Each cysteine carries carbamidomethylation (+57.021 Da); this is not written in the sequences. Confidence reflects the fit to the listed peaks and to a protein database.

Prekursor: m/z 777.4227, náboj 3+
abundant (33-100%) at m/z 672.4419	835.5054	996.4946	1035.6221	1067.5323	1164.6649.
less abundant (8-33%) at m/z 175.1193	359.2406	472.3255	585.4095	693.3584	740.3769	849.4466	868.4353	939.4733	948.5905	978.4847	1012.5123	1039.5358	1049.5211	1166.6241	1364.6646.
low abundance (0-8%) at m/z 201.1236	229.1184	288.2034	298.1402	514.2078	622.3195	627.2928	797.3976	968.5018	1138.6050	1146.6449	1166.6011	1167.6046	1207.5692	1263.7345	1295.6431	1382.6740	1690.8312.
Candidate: SMTGHLLGAAGAVESIYSILALR
Estimated probability: 99%
Modified residues: none; Elemental formula: C103H172N28O31S; Theoretical neutral mass: 2329.2464 Da; Error: -0.1 ppm; Explained intensity: 90%; Cleavages seen: 18 of 22; Observed mass: 2329.246 Da
Assignments:
175.1193 → y(1)
201.1236 → int(SI)
229.1184 → int(VE)
288.2034 → y(2)
359.2406 → y(3)
472.3255 → y(4)
514.2078 → b(5)
585.4095 → y(5)
627.2928 → b(6)
672.4419 → y(6)
740.3769 → b(7)
797.3976 → b(8)
835.5054 → y(7)
868.4353 → b(9)
939.4733 → b(10)
948.5905 → y(8)
968.5018 → a(11)
978.4847 → b(11)-H2O
996.4946 → b(11)
1035.6221 → y(9)
1039.5358 → a(12)
1049.5211 → b(12)-H2O
1067.5323 → b(12)
1138.6050 → a(13)
1146.6449 → y(10)-H2O
1164.6649 → y(10)
1166.6011 → b(13)
1167.6046 → b(13)+i
1263.7345 → y(11)
1295.6431 → b(14)
1364.6646 → b(15)-H2O
1382.6740 → b(15)

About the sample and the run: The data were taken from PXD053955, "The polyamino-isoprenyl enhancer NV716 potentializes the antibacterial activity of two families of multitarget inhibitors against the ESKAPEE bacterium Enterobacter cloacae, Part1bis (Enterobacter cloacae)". The sample under study is from Enterobacter cloacae. Experimental condition: strain: ATCC 23355; material: cell lysate; extract: streptavidin enrichment of click-labelled proteins. Protein digestion was performed with trypsin. Which instrument? Q Exactive Plus. The software merged each recognised isotope cluster into one peak at charge 1.